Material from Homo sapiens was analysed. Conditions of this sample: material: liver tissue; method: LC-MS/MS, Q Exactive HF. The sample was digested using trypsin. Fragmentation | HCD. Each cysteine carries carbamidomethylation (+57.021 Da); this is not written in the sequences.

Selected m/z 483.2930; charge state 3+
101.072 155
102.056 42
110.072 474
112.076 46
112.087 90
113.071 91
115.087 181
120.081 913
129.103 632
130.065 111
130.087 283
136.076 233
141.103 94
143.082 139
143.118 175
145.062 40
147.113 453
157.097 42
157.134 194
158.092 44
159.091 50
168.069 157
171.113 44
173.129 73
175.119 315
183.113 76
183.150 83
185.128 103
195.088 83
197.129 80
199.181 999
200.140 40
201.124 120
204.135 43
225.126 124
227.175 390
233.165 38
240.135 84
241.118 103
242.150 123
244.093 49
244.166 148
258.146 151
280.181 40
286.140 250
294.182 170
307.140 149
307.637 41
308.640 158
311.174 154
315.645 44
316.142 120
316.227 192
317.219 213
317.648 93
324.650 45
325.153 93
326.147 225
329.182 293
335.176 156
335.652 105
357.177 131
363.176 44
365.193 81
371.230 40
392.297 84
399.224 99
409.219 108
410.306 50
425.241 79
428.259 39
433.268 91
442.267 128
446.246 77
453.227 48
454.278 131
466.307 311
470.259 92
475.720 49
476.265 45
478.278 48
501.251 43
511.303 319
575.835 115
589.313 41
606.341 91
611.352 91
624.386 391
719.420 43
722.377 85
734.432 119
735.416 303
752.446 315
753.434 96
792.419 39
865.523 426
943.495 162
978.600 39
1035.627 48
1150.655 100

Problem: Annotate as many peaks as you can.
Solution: 101.072 [imm(Q)]; 110.072 [imm(H)]; 129.103 [y1-18]; 130.087 [y1-17]; 147.113 [y1]; 199.181 [a2]; 227.175 [b2]; 244.093 [int AN[Deamidated]G]; 286.140 [int N[Deamidated]GL]; 317.219 [y3]; 357.177 [int LAN[Deamidated]G]; 365.193 [int LGHG]; 399.224 [int N[Deamidated]GLL]; 433.268 [y8^2+]; 442.267 [a5]; 453.227 [b5-17]; 454.278 [y4]; 470.259 [b5]; 511.303 [y5]; 575.835 [y11^2+]; 611.352 [y12^2+]; 624.386 [y6]; 735.416 [y7-17]; 752.446 [y7]; 865.523 [y8]; 978.600 [y9]; 1035.627 [y10]; 1150.655 [y11]

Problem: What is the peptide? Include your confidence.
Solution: ILAN[Deamidated]GLLQLGHGLK
Confidence in the match: 99%
Alternative assignments: none close

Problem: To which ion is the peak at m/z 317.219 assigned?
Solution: At m/z 317.219: y3, corresponding to the last 3 residues (GLK), charge 1+.

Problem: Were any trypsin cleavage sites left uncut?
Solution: No missed cleavages.